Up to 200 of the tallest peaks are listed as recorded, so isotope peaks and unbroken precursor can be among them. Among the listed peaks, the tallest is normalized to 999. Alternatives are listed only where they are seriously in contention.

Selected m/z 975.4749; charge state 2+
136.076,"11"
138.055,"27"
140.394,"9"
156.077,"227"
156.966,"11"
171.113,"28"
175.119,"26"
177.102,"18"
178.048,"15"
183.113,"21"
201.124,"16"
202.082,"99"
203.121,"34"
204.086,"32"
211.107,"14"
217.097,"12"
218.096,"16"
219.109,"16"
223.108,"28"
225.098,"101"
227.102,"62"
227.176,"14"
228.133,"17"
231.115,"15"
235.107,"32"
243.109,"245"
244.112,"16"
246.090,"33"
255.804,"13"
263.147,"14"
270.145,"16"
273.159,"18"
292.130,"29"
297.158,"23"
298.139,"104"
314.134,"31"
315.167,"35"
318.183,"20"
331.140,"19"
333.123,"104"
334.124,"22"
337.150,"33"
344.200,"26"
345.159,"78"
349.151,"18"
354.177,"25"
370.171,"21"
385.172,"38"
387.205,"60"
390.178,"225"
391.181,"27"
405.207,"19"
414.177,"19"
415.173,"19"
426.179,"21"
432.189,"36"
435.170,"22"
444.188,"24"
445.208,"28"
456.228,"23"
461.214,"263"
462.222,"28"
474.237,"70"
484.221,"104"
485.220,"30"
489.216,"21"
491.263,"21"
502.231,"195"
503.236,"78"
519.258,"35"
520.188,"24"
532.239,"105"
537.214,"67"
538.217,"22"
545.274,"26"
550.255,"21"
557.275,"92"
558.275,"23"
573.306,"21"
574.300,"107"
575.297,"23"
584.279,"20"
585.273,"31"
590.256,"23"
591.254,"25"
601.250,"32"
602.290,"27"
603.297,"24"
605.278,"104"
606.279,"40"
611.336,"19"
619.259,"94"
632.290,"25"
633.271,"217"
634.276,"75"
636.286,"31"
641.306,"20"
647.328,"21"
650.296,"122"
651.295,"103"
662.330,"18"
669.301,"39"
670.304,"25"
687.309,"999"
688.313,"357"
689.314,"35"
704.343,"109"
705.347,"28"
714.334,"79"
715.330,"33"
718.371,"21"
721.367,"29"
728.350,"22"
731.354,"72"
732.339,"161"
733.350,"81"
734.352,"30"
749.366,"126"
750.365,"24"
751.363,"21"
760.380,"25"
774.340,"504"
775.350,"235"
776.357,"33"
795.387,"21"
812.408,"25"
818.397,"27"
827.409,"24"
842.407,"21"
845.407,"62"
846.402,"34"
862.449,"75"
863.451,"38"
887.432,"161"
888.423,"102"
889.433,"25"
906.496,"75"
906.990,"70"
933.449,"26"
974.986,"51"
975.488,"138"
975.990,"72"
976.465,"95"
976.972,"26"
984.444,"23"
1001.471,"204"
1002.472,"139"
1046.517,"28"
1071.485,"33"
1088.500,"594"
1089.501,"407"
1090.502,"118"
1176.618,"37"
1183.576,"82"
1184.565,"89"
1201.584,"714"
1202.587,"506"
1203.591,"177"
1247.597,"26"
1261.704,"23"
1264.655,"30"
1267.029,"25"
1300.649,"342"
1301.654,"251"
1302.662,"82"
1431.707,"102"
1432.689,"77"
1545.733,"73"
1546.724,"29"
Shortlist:
1. LGFSNMVLSNLSPEAFSH (99%)
Modifications: none
Theoretical neutral mass: 1948.9353 Da
Precursor mass error: -0.0 ppm
Intensity explained: 76%
Cleavages seen: 16 of 17
Taxon: Homo sapiens
Measured neutral mass: 1948.935 Da
Explained peaks: y6 at 687.309; y11 at 1201.584; y10 at 1088.500; y11 isotope at 1202.587; y7 at 774.340; y10 isotope at 1089.501; y6 isotope at 688.313; y12 at 1300.649; y4 at 461.214; y12 isotope at 1301.654; y2 at 243.109; y7 isotope at 775.350; y1 at 156.077; y3 at 390.178; b6-NH3 at 633.271; y9 at 1001.471; b5-NH3 at 502.231; y11 2nd isotope at 1203.591; y8 at 887.432; b7-NH3 at 732.339; y9 isotope at 1002.472; b7 at 749.366; b6 at 650.296; y10 2nd isotope at 1090.502; int(PEAFS) at 532.239; int(PEA) at 298.139; int(SNM) at 333.123; b6 isotope at 651.295; y13 at 1431.707; y2-H2O at 225.098; int(SN) at 202.082; y11-NH3 at 1184.565; y11-H2O at 1183.576; y12 2nd isotope at 1302.662; b5-NH3 isotope at 503.236; int(NMV) at 345.159; b8 at 862.449; b6-NH3 isotope at 634.276; y14 at 1545.733; b7-H2O at 731.354; int(PE) at 227.102; b4-H2O at 387.205; y6-H2O at 669.301; b8 isotope at 863.451; int(SPEA) at 385.172; b11 at 1176.618; int(SNMV) at 432.189; int(LSN) at 315.167; b5 at 519.258; y6 2nd isotope at 689.314; int(MV-CO) at 203.121; y7 2nd isotope at 776.357; y10-NH3 at 1071.485; int(NM) at 246.090; int(FS) at 235.107; int(SPE) at 314.134; a7 at 721.367; y14 isotope at 1546.724; int(GFS) at 292.130; int(PEAF) at 445.208; b2 at 171.113; y4 isotope at 462.222; y3 isotope at 391.181; int(MVL) at 344.200; y6-H2O isotope at 670.304; b6-H2O at 632.290; b7 isotope at 750.365; int(LSN-H2O) at 297.158; y5 at 590.256; y9-NH3 at 984.444; int(SNM) isotope at 334.124; b7 2nd isotope at 751.363; int(LS-H2O) at 183.113; a5 at 491.263; b3 at 318.183; int(FSN-H2O) at 331.140; int(FSN) at 349.151; int(NL) at 228.133; int(LS) at 201.124; y2 isotope at 244.112; int(NM-CO) at 218.096; int(MV) at 231.115; int(FS-H2O) at 217.097

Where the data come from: Organism of origin: Homo sapiens. Conditions of this sample: material: peripheral blood mononuclear cell nuclear extract; treatment: none (nuclear proteome); extract: nuclear extract, FASP digest; method: label-free, SAX fractionation; fraction: SAX pH 4. Fragment ions were generated by HCD.